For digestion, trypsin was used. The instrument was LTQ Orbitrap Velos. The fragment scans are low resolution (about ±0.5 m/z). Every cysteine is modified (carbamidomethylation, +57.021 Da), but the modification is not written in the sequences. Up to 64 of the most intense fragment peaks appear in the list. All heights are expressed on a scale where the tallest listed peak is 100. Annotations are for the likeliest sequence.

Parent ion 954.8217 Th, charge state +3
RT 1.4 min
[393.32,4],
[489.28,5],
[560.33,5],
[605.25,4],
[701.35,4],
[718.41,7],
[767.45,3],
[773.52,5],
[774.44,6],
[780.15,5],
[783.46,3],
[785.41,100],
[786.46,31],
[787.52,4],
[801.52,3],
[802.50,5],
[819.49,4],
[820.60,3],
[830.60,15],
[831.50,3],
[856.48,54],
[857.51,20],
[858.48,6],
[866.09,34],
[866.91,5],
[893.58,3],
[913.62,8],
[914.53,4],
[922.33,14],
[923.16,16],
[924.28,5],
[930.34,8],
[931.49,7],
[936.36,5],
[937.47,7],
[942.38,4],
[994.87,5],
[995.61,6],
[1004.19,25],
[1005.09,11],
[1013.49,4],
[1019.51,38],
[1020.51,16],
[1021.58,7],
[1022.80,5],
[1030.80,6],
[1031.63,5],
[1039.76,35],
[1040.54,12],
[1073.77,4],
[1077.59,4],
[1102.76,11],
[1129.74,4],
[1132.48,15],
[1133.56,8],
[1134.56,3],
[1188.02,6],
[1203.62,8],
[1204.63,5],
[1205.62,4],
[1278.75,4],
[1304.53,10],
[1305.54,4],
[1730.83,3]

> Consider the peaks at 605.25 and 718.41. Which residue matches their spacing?
It works out to 113.16, which fits leucine or isoleucine (L/I) (residue mass 113.08).

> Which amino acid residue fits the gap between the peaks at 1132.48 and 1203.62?
The observed gap, 71.14, agrees with the residue mass of alanine (A), 71.04.

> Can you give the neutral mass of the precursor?
Using (m/z − 1.00728) × 3, the mass is 2861.443 Da.

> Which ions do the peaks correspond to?
y4 = 489.28, y5 = 560.33, y7 = 785.41, y7++ = 393.32, y8 = 856.48, y9 = 1019.51, y10 = 1132.48, y11 = 1203.62, y14++ = 780.15, y16++ = 893.58, y20++ = 1129.74, b5 = 605.25, b6 = 718.41, b7 = 819.49, b9 = 1077.59, b11 = 1304.53, b14++ = 830.60, b15 = 1730.83, b15++ = 866.09, b16++ = 922.33, b17++ = 1004.19, b18++ = 1039.76, y7-H2O = 767.45, y18-H2O++ = 1013.49, b8-H2O = 930.34, b16-H2O++ = 913.62, b23-H2O++ = 1278.75, y7 M+1 = 786.46, y8 M+1 = 857.51, y9 M+1 = 1020.51, y10 M+1 = 1133.56, y11 M+1 = 1204.63, b11 M+1 = 1305.54

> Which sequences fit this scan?
IENTFLTEEQVNQLALYAPQATVNR (confidence 99%)